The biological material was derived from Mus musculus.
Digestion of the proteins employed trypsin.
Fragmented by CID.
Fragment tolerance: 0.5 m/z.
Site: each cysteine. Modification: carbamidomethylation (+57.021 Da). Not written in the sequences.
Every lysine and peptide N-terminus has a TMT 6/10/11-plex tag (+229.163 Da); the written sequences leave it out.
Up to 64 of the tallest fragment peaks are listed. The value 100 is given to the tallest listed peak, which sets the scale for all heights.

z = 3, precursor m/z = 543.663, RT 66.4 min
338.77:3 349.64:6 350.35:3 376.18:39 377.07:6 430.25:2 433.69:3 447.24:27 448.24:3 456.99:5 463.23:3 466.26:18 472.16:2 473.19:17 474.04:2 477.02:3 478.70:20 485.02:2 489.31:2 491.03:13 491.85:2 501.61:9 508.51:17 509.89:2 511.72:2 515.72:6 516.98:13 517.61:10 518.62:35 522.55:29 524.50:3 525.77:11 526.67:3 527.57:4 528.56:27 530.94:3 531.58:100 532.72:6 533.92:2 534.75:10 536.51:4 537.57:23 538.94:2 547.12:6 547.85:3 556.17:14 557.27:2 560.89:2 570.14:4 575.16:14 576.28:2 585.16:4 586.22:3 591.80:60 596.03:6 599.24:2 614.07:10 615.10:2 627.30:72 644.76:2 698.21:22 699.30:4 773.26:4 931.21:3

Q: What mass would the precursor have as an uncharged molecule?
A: The neutral mass is 1627.967 Da, from (m/z − 1.00728) × 3.

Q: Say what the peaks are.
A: 376.18 = y1 | 447.24 = y2 | 575.16 = y4 | 466.26 = y8++ | 522.55 = y9++ | 472.16 = b2 | 585.16 = b3 | 698.21 = b4 | 556.17 = b9++ | 591.80 = b10++ | 627.30 = b11++ | 518.62 = b8-H2O++ or y3 | 537.57 = prec-H2O+++ | 377.07 = y1 isotope | 448.24 = y2 isotope | 576.28 = y4 isotope | 699.30 = b4 isotope

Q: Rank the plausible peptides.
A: QNIIPASTGAAK (confident, 99%)

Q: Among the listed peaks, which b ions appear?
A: b2, b3, b4, b9, b10 and b11.

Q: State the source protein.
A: Glyceraldehyde-3-phosphate dehydrogenase (Gapdh, P16858), residues 202 to 213; number of other genes with the same peptide: 5.